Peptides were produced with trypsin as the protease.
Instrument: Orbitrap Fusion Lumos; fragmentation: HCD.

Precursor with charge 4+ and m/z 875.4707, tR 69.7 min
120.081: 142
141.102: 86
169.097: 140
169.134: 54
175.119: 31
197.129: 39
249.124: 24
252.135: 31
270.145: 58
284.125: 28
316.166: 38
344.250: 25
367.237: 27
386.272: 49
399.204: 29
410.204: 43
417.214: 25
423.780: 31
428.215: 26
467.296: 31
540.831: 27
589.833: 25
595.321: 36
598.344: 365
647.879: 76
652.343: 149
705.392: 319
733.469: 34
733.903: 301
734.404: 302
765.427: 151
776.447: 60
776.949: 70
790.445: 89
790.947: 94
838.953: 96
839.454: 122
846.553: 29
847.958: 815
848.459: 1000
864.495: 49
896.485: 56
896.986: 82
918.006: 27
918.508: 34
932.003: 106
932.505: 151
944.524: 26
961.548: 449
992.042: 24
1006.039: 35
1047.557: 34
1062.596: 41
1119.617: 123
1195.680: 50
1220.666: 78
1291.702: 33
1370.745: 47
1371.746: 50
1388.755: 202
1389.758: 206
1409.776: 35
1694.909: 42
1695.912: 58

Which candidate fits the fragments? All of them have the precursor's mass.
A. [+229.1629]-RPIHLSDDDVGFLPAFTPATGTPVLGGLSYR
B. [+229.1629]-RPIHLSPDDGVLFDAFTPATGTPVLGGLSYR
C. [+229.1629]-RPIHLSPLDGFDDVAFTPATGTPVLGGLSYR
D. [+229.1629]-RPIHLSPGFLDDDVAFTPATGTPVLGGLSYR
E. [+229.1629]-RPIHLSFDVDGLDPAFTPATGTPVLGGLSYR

E: [+229.1629]-RPIHLSFDVDGLDPAFTPATGTPVLGGLSYR.

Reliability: 0.99
Interpreted peaks:
* 120.081 = imm F
* 141.102 = internal PA-CO
* 169.097 = internal PA
* 169.134 = internal PV-CO
* 175.119 = y1
* 197.129 = internal PV
* 249.124 = internal FT
* 252.135 = internal TPA-H2O
* 270.145 = internal TPA
* 284.125 = internal DPA
* 316.166 = internal PAF
* 367.237 = b4 2+
* 386.272 = b1
* 417.214 = internal PAFT
* 423.780 = b5 2+
* 428.215 = internal PATGT
* 467.296 = b6 2+
* 540.831 = b7 2+
* 589.833 = b8-NH3 2+
* 595.321 = y5
* 598.344 = b8 2+
* 647.879 = b9 2+
* 652.343 = y6
* 705.392 = b10 2+
* 733.469 = b4
* 733.903 = b11 2+
* 734.404 = b11 2+ isotope
* 765.427 = y7
* 790.445 = b12 2+
* 790.947 = b12 2+ isotope
* 838.953 = b13-H2O 2+
* 839.454 = b13-H2O 2+ isotope
* 846.553 = b5
* 847.958 = b13 2+
* 848.459 = b13 2+ isotope
* 864.495 = y8
* 896.485 = b14 2+
* 896.986 = b14 2+ isotope
* 932.003 = b15 2+
* 932.505 = b15 2+ isotope
* 944.524 = y9-NH3
* 961.548 = y9
* 1047.557 = b17-NH3 2+
* 1062.596 = y10
* 1119.617 = y11
* 1195.680 = b8
* 1220.666 = y12
* 1291.702 = y13
* 1370.745 = y14-H2O
* 1371.746 = y14-H2O isotope
* 1388.755 = y14
* 1389.758 = y14 isotope
* 1409.776 = b10
* 1694.909 = b13
* 1695.912 = b13 isotope